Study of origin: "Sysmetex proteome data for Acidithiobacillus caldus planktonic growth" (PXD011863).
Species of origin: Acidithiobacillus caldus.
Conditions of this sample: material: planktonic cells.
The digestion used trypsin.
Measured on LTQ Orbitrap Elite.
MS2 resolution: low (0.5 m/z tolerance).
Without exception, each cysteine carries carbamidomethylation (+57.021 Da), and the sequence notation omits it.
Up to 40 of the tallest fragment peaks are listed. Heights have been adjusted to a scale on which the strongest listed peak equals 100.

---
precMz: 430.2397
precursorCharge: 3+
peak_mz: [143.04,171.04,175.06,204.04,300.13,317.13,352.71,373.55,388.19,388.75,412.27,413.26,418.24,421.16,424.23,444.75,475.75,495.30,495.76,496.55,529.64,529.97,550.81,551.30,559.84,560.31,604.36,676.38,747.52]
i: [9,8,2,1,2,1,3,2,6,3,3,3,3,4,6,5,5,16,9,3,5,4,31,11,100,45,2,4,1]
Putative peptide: GLETLALRMER (prob. 99%)
Modifications: none
Elemental formula: C54H97N17O17S
Precursor error: +0.3 ppm
Cleavages seen: 6 of 10
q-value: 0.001
Observed mass: 1287.697 Da
Residues whose order the peaks leave open: G1-L2, L7-E10
Annotation: 559.84 -> y9^2+, 550.81 -> y9-18^2+, 495.30 -> y8^2+, 143.04 -> a2, 171.04 -> b2, 388.19 -> y6^2+, 444.75 -> y7^2+, 418.24 -> y3-17, 352.71 -> y5^2+, 175.06 -> y1, 300.13 -> b3